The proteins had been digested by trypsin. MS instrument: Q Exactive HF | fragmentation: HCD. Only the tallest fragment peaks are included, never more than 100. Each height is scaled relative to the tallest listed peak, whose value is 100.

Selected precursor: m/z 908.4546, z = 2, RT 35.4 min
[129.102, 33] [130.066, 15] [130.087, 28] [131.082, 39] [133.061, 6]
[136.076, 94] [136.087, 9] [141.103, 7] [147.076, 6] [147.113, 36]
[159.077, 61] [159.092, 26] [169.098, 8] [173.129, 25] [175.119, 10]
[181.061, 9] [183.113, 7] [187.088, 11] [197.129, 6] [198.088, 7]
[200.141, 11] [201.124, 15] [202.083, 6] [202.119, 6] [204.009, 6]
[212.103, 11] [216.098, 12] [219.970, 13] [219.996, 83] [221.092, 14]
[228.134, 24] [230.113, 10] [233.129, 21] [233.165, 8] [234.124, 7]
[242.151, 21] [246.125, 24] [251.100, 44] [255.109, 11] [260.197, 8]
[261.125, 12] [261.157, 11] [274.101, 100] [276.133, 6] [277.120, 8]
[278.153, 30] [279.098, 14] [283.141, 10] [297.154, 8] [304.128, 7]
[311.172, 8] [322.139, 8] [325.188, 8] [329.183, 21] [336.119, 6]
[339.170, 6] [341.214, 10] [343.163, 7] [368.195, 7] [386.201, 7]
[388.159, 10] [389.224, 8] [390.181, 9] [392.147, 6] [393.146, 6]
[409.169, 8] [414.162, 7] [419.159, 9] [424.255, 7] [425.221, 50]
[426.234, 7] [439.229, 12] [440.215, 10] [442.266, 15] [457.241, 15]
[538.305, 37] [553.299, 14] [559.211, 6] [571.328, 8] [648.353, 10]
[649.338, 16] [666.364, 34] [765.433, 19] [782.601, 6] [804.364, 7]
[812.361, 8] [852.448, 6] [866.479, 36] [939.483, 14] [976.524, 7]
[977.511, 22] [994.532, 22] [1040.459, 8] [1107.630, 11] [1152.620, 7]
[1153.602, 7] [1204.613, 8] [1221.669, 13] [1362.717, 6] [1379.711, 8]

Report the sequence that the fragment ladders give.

The neutral mass calculated from the precursor m/z 908.4546 and charge 2+ is 1814.895 Da.

The y series is read from the C-terminus and starts from water plus a proton (19.018):
y1 147.113: +128.095 = K
y2 278.153: +131.040 = M
y3 425.221: +147.068 = F
y4 538.305: +113.084 = L/I
y5 666.364: +128.059 = Q
y6 765.433: +99.069 = V
y7 866.479: +101.046 = T
y8 994.532: +128.053 = Q
y9 1107.630: +113.098 = L/I
y10 1221.669: +114.039 = N
From the end of the y ladder to the whole peptide (MH+): 594.23 = a stretch of undetermined residues

b ladder from the N-terminus, baseline proton = 1.007:
b2 159.077: +158.070 = possibly A + S, or G + T
b3 274.101: +115.024 = D

b 274.101 plus y 1221.669 differs from the neutral mass plus two protons by 321.14 = a stretch of undetermined residues

Together the steps give [158.070 Da]D[321.14 Da]NLQTVQLFMK, with each open stretch written as its mass. Mass does not tell L from I, so L stands for either.

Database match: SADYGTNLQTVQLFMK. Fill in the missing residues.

SA weighs 158.069, for the gap of 158.070.
YGT weighs 321.132, for the gap of 321.14.
The peptide's calculated mass is 1814.887 Da.

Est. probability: 0.99
Fragment annotation: y1-H2O 129.10, y1-NH3 130.09, a2 131.08, imm. Y 136.08, y1 147.11, b2 159.08, int(TV-CO) 173.13, int(TV-H2O) 183.11, int(TN-H2O) 198.09, int(NL-CO) 200.14, int(TV) 201.12, int(QT-CO) 202.12, int(QT-H2O) 212.10, int(TN) 216.10, int(YG) 221.09, int(NL) 228.13, int(QT) 230.11, int(LF-CO) 233.17, int(LQ) 242.15, int(DY-CO) 251.10, y2-NH3 261.13, int(LF) 261.16, b3 274.10, y2 278.15, int(DY) 279.10, int(YGT-H2O) 304.13, int(TNL-H2O) 311.17, int(YGT) 322.14, int(TNL) 329.18, int(DYG) 336.12, int(GTNL) 386.20, b4-H2O 419.16, y3 425.22, int(LQTV) 442.27, int(TNLQ) 457.24, y4 538.31, y5-NH3 649.34, y5 666.36, y6 765.43, y7 866.48, y8-H2O 976.52, y8-NH3 977.51, y8 994.53, y9 1107.63, y10 1221.67, y12-NH3 1362.72